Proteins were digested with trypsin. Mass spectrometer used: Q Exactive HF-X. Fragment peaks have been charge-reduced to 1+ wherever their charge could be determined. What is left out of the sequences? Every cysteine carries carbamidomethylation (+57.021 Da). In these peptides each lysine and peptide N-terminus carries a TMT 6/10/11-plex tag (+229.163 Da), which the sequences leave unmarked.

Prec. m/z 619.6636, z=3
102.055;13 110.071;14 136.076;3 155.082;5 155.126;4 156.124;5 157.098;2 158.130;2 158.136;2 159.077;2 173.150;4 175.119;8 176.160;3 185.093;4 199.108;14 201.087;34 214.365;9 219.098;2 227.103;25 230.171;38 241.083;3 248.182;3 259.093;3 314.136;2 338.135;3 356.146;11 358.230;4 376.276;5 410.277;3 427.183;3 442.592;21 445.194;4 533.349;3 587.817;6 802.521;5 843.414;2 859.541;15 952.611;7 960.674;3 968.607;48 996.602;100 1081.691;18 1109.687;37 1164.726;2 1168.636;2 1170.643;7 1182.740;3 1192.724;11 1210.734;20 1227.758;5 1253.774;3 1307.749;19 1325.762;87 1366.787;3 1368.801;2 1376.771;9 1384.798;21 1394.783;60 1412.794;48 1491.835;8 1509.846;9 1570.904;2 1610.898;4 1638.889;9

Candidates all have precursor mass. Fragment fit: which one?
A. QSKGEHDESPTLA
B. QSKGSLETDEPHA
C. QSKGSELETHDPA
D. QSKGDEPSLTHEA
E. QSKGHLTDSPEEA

E (QSKGHLTDSPEEA).

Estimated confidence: 0.99
Marked peaks:
y2: 219.10
y4: 445.19
b1: 358.23
b3: 802.52
b4: 859.54
b5: 996.60
b6: 1109.69
b7: 1210.73
b8: 1325.76
b9: 1412.79
b10: 1509.85
b11: 1638.89
y2-H2O: 201.09
y4-H2O: 427.18
b7-H2O: 1192.72
b8-H2O: 1307.75
b9-H2O: 1394.78
b10-H2O: 1491.84
a5: 968.61
a6: 1081.69
a7: 1182.74
a9: 1384.80
a11: 1610.90
internal SP-CO: 157.10
internal SP: 185.09
internal PE-CO: 199.11
internal PE: 227.10
internal EE-H2O: 241.08
internal EE: 259.09
internal SPE: 314.14
internal PEE-H2O: 338.14
internal PEE: 356.15
imm E: 102.06
imm H: 110.07
whole tag: 230.17